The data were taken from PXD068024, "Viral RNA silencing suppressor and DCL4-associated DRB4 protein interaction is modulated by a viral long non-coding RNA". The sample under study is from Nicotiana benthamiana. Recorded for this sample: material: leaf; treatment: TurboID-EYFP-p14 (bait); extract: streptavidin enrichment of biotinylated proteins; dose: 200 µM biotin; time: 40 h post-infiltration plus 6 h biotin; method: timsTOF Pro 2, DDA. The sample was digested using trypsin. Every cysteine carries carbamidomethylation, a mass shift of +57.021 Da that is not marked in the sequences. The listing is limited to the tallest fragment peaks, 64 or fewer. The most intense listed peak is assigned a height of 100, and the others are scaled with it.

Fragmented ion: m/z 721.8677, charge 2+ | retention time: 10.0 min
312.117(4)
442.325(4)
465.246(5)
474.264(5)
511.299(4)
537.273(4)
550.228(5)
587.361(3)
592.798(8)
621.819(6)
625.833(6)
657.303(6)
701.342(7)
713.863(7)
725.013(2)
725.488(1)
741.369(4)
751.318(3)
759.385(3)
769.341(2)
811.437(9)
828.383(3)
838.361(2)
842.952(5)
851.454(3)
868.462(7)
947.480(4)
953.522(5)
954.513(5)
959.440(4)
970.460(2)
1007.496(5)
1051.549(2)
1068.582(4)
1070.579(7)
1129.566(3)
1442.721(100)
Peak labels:
474.264	y4
587.361	y5 +I
811.437	y7 +HS
868.462	y8 +G
1068.582	y10 +TV
769.341	b8
1051.549	y10-NH3
625.833	y12-H2O²⁺
838.361	b9-H2O
1442.721	prec
Possible identities: {"SSAETVGHSIPTTR": "high"}
Modifications: none
Explained intensity: 54%
Backbone bonds with an ion: 6 of 13
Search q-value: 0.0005
Order not shown by the fragments: S1-E4, T5-V6, P11-R14